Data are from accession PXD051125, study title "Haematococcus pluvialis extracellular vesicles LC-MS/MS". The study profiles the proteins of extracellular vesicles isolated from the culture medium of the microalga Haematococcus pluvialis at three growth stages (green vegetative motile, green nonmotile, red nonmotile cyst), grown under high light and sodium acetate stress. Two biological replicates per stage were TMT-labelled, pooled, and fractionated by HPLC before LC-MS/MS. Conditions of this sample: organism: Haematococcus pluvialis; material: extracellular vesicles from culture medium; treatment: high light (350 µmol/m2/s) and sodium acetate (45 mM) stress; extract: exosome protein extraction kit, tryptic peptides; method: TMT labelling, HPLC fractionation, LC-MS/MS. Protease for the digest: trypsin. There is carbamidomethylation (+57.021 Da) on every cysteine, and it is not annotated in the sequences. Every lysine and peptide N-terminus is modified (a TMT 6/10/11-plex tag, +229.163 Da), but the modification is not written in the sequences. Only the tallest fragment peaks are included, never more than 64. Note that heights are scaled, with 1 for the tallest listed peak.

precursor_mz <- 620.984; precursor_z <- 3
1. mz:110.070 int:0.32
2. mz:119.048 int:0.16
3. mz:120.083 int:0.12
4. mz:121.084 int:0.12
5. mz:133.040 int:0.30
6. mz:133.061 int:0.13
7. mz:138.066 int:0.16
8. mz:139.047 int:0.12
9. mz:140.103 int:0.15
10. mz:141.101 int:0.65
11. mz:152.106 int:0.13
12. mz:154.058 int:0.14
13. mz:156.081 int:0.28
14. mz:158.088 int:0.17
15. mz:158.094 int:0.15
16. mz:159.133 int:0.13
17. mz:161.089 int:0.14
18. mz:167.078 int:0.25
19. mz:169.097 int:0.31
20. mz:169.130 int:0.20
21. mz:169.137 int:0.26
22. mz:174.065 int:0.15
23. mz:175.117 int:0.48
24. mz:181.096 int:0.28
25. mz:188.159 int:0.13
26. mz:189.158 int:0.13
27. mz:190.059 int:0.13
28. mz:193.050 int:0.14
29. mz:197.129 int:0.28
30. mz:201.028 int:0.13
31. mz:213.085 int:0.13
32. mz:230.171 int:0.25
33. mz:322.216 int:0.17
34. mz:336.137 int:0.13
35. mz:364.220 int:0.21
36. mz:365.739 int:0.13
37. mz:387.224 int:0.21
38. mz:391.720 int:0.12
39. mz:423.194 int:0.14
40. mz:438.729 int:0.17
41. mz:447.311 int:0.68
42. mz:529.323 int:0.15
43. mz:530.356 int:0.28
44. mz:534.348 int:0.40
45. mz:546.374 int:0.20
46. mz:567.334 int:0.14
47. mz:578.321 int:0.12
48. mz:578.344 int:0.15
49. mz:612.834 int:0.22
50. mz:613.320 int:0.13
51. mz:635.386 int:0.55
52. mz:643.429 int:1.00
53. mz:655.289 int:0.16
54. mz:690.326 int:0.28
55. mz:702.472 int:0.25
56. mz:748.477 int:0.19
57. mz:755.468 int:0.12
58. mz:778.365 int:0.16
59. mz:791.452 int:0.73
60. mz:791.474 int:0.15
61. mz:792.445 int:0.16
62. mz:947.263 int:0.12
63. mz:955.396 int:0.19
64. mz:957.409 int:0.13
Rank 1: DEFSSCGTITSAK, 90%
Formula: C73[13C]8H131N17[15N]2O28S; Calculated monoisotopic mass: 1859.9341 Da; Explained intensity: 19%; Bond coverage: 5 of 12; Measured neutral mass: 1859.930 Da
Peak labels: 120.08: imm F, 230.17: cleaved tag, 365.74: y5-H2O 2+, 447.31: y2, 534.35: y3, 635.39: y4, 690.33: b4-H2O, 748.48: y5, 955.40: b6